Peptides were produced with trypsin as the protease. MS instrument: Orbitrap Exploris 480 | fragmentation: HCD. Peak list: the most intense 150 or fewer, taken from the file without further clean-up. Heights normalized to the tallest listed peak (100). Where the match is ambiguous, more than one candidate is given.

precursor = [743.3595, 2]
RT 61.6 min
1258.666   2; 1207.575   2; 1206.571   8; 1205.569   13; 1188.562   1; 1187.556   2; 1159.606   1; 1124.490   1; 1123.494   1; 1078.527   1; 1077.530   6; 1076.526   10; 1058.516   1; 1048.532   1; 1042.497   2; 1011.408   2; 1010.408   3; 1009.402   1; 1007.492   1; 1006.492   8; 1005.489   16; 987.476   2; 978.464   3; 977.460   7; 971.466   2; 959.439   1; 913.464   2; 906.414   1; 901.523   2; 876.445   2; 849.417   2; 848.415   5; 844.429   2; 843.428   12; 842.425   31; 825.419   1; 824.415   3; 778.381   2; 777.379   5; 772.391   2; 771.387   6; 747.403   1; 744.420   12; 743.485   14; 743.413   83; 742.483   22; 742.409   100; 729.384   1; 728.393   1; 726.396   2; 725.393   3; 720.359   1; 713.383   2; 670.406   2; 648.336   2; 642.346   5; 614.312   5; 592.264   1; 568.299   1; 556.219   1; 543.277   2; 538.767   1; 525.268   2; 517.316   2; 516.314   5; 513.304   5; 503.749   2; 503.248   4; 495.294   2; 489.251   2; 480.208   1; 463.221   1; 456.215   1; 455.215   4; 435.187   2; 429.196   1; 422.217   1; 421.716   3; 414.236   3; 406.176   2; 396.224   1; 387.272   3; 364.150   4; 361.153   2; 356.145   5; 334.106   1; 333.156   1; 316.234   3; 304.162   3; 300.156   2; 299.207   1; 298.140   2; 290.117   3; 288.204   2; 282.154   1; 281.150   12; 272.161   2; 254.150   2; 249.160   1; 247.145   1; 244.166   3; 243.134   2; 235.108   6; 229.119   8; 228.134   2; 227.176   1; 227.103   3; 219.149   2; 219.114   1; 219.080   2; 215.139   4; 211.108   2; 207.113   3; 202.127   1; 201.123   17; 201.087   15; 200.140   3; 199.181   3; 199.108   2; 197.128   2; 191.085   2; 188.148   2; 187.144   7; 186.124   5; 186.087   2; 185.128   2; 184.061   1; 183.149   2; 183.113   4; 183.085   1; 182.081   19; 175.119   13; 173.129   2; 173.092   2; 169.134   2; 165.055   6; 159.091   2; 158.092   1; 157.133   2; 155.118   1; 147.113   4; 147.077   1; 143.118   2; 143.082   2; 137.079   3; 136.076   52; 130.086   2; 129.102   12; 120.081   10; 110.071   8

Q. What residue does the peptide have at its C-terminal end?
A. Residue: tyrosine (Y).

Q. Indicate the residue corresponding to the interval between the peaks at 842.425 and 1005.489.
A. The spacing comes out at 163.064. That corresponds to tyrosine (Y), residue mass 163.063.

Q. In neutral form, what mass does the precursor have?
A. Neutral mass = 2 × (m/z − 1.00728) = 1484.704 Da.

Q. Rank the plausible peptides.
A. DLGKVEEAYAEVY, 0.99

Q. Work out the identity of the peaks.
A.
| m/z | ion |
|---|---|
| 136.076 | imm. Y |
| 842.425 | b8 |
| 182.081 | y1 |
| 201.123 | a2 |
| 1005.489 | b9 |
| 201.087 | int EA |
| 1205.569 | b11 |
| 281.150 | y2 |
| 843.428 | b8 iso1 |
| 1076.526 | b10 |
| 1206.571 | b11 iso1 |
| 229.119 | b2 |
| 1006.492 | b9 iso1 |
| 771.387 | b7 |
| 1077.530 | b10 iso1 |
| 235.108 | int AY |
| 186.124 | int GK |
| 513.304 | b5 |
| 642.346 | b6 |
| 364.150 | int EAY |
| 503.248 | b9²⁺ |
| 421.716 | b8²⁺ |
| 824.415 | b8-H2O |
| 137.079 | imm. Y iso1 |
| 207.113 | int AY-CO |
| 414.236 | b4 |
| 300.156 | int AEV |
| 987.476 | b9-H2O |
| 1187.556 | b11-H2O |
| 495.294 | b5-H2O |
| 772.391 | b7 iso1 |
| 844.429 | b8 iso2 |
| 1207.575 | b11 iso2 |
| 173.092 | int EA-CO |
| 435.187 | int EAYA |
| 211.108 | b2-H2O |
| 503.749 | b9²⁺ iso1 |
| 1007.492 | b9 iso2 |
| 1188.562 | b11-H2O iso1 |
| 1048.532 | a10 |
| 1058.516 | b10-H2O |
| 429.196 | int VEEA |
| 538.767 | b10²⁺ |
| 282.154 | y2 iso1 |
| 202.127 | a2 iso1 |
| 463.221 | y4-H2O |
| 825.419 | b8-H2O iso1 |
| 396.224 | b4-H2O |
| 299.207 | int LGK |
| 1078.527 | b10 iso2 |
| 422.217 | b8²⁺ iso1 |
| 183.085 | y1 iso1 |

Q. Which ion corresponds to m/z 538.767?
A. The peak at m/z 538.767 comes from b10²⁺, that is, the first 10 residues (DLGKVEEAYA), charge 2+.